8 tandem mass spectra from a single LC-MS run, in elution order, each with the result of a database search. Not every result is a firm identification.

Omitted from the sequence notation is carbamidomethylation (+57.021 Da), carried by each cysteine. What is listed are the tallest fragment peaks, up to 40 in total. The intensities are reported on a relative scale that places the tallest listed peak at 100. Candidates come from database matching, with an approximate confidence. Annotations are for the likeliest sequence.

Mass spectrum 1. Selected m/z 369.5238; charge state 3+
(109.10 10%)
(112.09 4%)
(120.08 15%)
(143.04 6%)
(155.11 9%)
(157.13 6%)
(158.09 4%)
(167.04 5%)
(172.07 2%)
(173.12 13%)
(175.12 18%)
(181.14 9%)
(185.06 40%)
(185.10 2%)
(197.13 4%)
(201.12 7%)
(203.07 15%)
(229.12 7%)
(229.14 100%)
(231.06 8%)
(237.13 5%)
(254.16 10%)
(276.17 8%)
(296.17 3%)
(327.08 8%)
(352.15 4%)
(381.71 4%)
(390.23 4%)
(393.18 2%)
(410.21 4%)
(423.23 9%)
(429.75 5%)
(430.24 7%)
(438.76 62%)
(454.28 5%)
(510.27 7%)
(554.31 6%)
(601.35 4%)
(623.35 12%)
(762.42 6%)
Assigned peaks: 175.12 -> y1 +R, 276.17 -> y2 +T, 423.23 -> y3 +F, 510.27 -> y4 +S, 623.35 -> y5 +L, 390.23 -> y6 2+ +R, 438.76 -> y7 2+ +P, 231.06 -> b2 +DD, 158.09 -> y1-NH3, 762.42 -> y6-NH3, 381.71 -> y6-NH3 2+, 429.75 -> y7-H2O 2+, 430.24 -> y7-NH3 2+, 203.07 -> a2, 454.28 -> internal PRLS, 601.35 -> internal PRLSF, 112.09 -> immonium R-NH3, 120.08 -> immonium F
Peptide: DDPRLSFTR
Assignment confidence: 99%
Molecular formula: C47H75N15O16; Calculated mass: 1105.5516 Da; Error: -1.8 ppm; Matched intensity: 42%; Source protein: DNA-dependent protein kinase catalytic subunit (PRKDC, P78527); Protein positions: 1808-1816; Order not shown by the fragments: none

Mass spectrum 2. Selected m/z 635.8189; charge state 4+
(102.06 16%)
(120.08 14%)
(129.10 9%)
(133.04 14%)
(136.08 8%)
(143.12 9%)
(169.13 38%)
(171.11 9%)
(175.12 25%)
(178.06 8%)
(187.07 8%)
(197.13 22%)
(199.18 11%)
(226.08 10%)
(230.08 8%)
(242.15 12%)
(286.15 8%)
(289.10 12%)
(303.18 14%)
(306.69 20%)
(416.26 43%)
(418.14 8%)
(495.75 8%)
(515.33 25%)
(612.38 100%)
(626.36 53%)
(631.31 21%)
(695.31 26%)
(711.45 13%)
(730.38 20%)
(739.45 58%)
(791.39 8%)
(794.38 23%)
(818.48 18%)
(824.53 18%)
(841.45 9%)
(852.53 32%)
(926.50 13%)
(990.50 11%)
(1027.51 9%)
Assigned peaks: 175.12 -> y1 +R, 303.18 -> y2 +Q, 416.26 -> y3 +L, 515.33 -> y4 +V, 612.38 -> y5 +P, 306.69 -> y5 2+, 841.45 -> y7 +ND, 1027.51 -> y9 +GE, 626.36 -> b5, 739.45 -> b6 +L, 852.53 -> b7 +I, 286.15 -> y2-NH3, 711.45 -> a6, 824.53 -> a7, 631.31 -> prec-NH3 4+, 169.13 -> internal PV-CO, 187.07 -> internal EG, 197.13 -> internal PV, 230.08 -> internal ND, 242.15 -> internal LQ, 289.10 -> internal CQ, 418.14 -> internal CQE, 102.06 -> immonium E, 133.04 -> immonium C(cam)
Peptide: LRNIELICQENEGENDPVLQR as its M+1 isotope
Assignment confidence: 85%
Molecular formula: C105H175N33O38S; Calculated mass: 2538.2496 Da; Matched intensity: 74%; Source protein: Microtubule-associated protein RP/EB family member 1 (MAPRE1, Q15691); Protein positions: 221-241; Order not shown by the fragments: L1-E5, C8-E12, G13-E14, N15-D16

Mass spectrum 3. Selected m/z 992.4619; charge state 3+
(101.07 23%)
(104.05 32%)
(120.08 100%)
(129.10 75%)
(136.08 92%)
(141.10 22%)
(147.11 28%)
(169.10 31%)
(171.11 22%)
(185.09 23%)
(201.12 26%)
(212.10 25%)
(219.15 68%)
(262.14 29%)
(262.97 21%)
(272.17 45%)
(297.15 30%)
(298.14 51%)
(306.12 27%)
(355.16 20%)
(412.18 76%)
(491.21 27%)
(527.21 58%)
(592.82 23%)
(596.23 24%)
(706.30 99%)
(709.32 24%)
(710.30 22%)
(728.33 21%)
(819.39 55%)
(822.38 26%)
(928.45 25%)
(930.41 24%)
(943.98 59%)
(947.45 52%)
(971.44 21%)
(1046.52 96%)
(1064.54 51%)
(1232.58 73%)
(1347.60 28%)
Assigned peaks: 147.11 -> y1 +K, 262.14 -> y2 +D, 491.21 -> y4 +ND, 706.30 -> y6 +SQ, 819.39 -> y7 +L, 947.45 -> y8 +Q, 1046.52 -> y9 +V, 1232.58 -> y11 +GE, 1347.60 -> y12 +D, 822.38 -> y15 2+ +PAQ, 129.10 -> y1-H2O, 930.41 -> y8-NH3, 219.15 -> a2, 141.10 -> internal PA-CO, 169.10 -> internal PA, 201.12 -> internal SI, 212.10 -> internal NP, 297.15 -> internal PAQ, 298.14 -> internal PAE, 412.18 -> internal PAEN, 527.21 -> internal PAEND, 101.07 -> immonium Q, 104.05 -> immonium M, 120.08 -> immonium F
Peptide: FVPAENDSILMNPAQDGEVQLSQNDDK as its M+1 isotope
Assignment confidence: 80%

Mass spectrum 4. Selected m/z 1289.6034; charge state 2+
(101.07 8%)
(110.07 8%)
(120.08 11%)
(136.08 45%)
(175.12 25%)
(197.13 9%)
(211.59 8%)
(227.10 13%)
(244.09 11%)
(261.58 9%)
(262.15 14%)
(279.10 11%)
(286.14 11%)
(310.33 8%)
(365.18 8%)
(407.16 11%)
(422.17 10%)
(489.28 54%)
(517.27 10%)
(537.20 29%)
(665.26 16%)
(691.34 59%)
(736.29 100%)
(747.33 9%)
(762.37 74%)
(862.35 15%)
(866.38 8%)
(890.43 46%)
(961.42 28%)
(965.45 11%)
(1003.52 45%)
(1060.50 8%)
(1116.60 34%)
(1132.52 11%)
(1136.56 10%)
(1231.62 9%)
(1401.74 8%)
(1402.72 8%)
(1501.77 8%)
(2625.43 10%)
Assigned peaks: 175.12 -> y1 +R, 262.15 -> y2 +S, 489.28 -> y4 +NL, 691.34 -> y6 +SD, 762.37 -> y7 +A, 890.43 -> y8 +Q, 1003.52 -> y9 +L, 1116.60 -> y10 +I, 1231.62 -> y11 +D, 1401.74 -> y13 +LG, 965.45 -> y18-NH3 2+, 286.14 -> internal LGD, 101.07 -> immonium Q
Peptide: LASETEDNDNSLGDILQASDNLSR as its M+1 isotope
Assignment confidence: 90%
Molecular formula: C103H169N31O46; Calculated mass: 2576.1838 Da; Matched intensity: 48%; Source protein: ADP-ribosylation factor-binding protein GGA3 (GGA3, Q9NZ52); Protein positions: 265-288; Order not shown by the fragments: L1-S11, L12-G13, S19-D20, N21-L22

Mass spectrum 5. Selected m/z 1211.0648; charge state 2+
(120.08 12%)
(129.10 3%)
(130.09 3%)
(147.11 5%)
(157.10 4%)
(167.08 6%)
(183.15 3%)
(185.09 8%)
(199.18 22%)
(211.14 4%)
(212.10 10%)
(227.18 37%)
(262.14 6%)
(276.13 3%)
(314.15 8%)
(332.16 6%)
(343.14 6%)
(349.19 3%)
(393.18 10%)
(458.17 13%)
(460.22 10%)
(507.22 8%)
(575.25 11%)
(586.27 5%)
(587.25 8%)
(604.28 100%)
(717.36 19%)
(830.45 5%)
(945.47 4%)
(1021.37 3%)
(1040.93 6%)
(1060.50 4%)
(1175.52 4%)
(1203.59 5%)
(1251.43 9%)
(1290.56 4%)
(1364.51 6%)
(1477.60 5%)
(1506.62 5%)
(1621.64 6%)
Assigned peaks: 147.11 -> y1 +K, 262.14 -> y2 +D, 393.18 -> y3 +M, 507.22 -> y4 +N, 604.28 -> y5 +P, 717.36 -> y6 +L, 830.45 -> y7 +I, 945.47 -> y8 +D, 1060.50 -> y9 +D, 1175.52 -> y10 +D, 1290.56 -> y11 +D, 1506.62 -> y13 +SE, 1621.64 -> y14 +D, 1040.93 -> y18 2+, 227.18 -> b2 +IL, 129.10 -> y1-H2O, 130.09 -> y1-NH3, 586.27 -> y5-H2O, 587.25 -> y5-NH3, 199.18 -> a2, 157.10 -> internal PS-CO, 167.08 -> internal PS-H2O, 183.15 -> internal LP-CO, 185.09 -> internal PS, 211.14 -> internal LP, 212.10 -> internal PN, 276.13 -> internal FQ, 314.15 -> internal PSF-H2O, 332.16 -> internal PSF, 343.14 -> internal PNM, 458.17 -> internal PNMD, 460.22 -> internal PSFQ, 575.25 -> internal PSFQD, 120.08 -> immonium F
Peptide: ILLPSFQDSEDDDDILPNMDK as its M+1 isotope
Assignment confidence: 90%
Molecular formula: C104H162N24O40S; Calculated mass: 2419.1101 Da; Matched intensity: 92%; Source protein: Mis18-binding protein 1 (MIS18BP1, Q6P0N0); Protein positions: 1000-1020; Order not shown by the fragments: P4-Q7, S9-E10

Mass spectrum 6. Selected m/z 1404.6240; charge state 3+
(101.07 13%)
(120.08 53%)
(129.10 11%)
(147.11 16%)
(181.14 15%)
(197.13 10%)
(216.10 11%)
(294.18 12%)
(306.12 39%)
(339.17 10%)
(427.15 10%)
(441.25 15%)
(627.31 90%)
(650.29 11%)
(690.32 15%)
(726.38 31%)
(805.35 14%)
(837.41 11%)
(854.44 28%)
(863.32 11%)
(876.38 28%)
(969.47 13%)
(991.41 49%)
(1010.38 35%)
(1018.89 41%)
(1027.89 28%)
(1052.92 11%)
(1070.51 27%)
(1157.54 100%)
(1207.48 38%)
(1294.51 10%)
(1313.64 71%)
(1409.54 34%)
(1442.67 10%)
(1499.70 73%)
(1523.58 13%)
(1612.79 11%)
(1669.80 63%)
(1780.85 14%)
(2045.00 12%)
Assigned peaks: 147.11 -> y1 +K, 294.18 -> y2 +F, 441.25 -> y3 +F, 627.31 -> y5 +GE, 726.38 -> y6 +V, 854.44 -> y7 +Q, 969.47 -> y8 +D, 1070.51 -> y9 +T, 1157.54 -> y10 +S, 1313.64 -> y12 +GV, 1442.67 -> y13 +E, 1499.70 -> y14 +G, 1612.79 -> y15 +L, 1669.80 -> y16 +G, 690.32 -> b6, 805.35 -> b7 +D, 876.38 -> b8 +A, 991.41 -> b9 +D, 1207.48 -> b11 +SE, 1294.51 -> b12 +S, 1409.54 -> b13 +D, 1523.58 -> b14 +N, 863.32 -> b16 2+ +SD, 1027.89 -> b19 2+ +NNT, 129.10 -> y1-H2O, 837.41 -> y7-NH3, 1780.85 -> y17-NH3, 1018.89 -> b19-H2O 2+, 216.10 -> internal NT, 101.07 -> immonium Q, 120.08 -> immonium F
Peptide: DYGPRTDADSESDNSDNNTIFVQGLGEGVSTDQVGEFFK as its M+1 isotope
Assignment confidence: 90%
Molecular formula: C178H264N48O71; Calculated mass: 4209.8523 Da; Matched intensity: 86%; Source protein: TATA-binding protein-associated factor 2N (TAF15, Q92804); Protein positions: 217-255; Order not shown by the fragments: D1-T6, S10-E11, S15-D16, N17-T19, I20-Q23, G28-V29, G35-E36

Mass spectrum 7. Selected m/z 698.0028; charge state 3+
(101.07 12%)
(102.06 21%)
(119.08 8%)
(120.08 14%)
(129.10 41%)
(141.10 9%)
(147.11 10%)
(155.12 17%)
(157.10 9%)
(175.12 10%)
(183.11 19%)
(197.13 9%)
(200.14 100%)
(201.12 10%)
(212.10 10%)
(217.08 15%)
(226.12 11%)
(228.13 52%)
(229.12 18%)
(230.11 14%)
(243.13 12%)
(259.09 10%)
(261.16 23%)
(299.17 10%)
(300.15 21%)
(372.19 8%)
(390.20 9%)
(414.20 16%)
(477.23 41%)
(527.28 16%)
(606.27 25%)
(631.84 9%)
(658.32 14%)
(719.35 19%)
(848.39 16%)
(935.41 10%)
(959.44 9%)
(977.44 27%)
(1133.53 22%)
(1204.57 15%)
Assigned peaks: 147.11 -> y1 +K, 261.16 -> y2 +N, 390.20 -> y3 +E, 477.23 -> y4 +S, 606.27 -> y5 +E, 719.35 -> y6 +L, 848.39 -> y7 +E, 977.44 -> y8 +E, 1133.53 -> y10 +GV, 1204.57 -> y11 +A, 228.13 -> b2 +NI, 299.17 -> b3 +A, 414.20 -> b4 +D, 527.28 -> b5 +L, 658.32 -> b6 +M, 129.10 -> y1-H2O, 372.19 -> y3-H2O, 230.11 -> y4-H2O 2+, 200.14 -> a2, 157.10 -> internal GV, 201.12 -> internal DL-CO, 217.08 -> internal ES, 229.12 -> internal DL, 243.13 -> internal EL, 259.09 -> internal EE, 300.15 -> internal IAD, 101.07 -> immonium Q, 102.06 -> immonium E
Peptide: NIADLMTQAGVEELESENK as its M+1 isotope
Assignment confidence: 90%
Molecular formula: C86H143N23O35S; Calculated mass: 2089.9838 Da; Matched intensity: 82%; Source protein: Heat shock factor-binding protein 1 (HSBP1, O75506); Protein positions: 51-69; Order not shown by the fragments: N1-I2, T7-Q8, G10-V11

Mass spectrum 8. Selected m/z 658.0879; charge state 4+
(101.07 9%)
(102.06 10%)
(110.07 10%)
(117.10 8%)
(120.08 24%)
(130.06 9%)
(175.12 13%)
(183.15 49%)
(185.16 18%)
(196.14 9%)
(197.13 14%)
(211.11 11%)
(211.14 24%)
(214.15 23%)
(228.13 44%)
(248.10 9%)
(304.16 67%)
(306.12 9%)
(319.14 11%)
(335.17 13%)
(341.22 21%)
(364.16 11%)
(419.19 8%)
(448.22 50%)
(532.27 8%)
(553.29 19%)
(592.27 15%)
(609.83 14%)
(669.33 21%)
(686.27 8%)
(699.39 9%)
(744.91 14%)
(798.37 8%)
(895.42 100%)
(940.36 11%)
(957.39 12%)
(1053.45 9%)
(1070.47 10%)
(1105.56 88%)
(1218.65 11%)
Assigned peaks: 175.12 -> y1 +R, 304.16 -> y2 +E, 419.19 -> y3 +D, 532.27 -> y4 +I, 669.33 -> y5 +H, 335.17 -> y5 2+, 798.37 -> y6 +E, 895.42 -> y7 +P, 448.22 -> y7 2+, 1105.56 -> y9 +PL, 553.29 -> y9 2+, 1218.65 -> y10 +L, 609.83 -> y10 2+, 228.13 -> b2 +LN, 686.27 -> b6, 957.39 -> b9 +VDG, 1070.47 -> b10 +L, 211.11 -> b2-NH3, 940.36 -> b9-NH3, 1053.45 -> b10-NH3, 183.15 -> internal LP-CO, 211.14 -> internal LP, 341.22 -> internal LVQ, 364.16 -> internal PEH, 592.27 -> internal PEHID, 101.07 -> immonium Q, 102.06 -> immonium E, 110.07 -> immonium H
Peptide: LNNDDNVDGLLVQLPLPEHIDER as its M+1 isotope
Assignment confidence: 90%
Molecular formula: C113H182N32O40; Calculated mass: 2627.3191 Da; Matched intensity: 81%; Source protein: Bifunctional methylenetetrahydrofolate dehydrogenase/cyclohydrolase, mitochondrial (MTHFD2, P13995); Protein positions: 120-142; Order not shown by the fragments: L1-N2, N3-N6, V7-G9, L11-Q13, P15-L16

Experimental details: Sample origin: Homo sapiens. The study maps site-specific nuclear protein phosphorylation in resting T lymphocytes and in T lymphocytes stimulated with IL-2 for five minutes. SILAC labelling mixes both states in every run, and phosphopeptides were enriched with TiO2. The experiment was done in three biological replicates, each fractionated into several runs. SILAC-labelled resting and IL-2-stimulated (5 min) T lymphocytes were mixed, nuclei isolated, proteins digested, phosphopeptides enriched with TiO2 beads and fractionated; LC-MS/MS on a Q Exactive. Sample details: material: T lymphocyte nuclei; extract: TiO2 phosphopeptide enrichment; silac mix: resting vs IL-2 stimulated 5 min. The enzyme used for digestion was trypsin. Fragmentation type: HCD.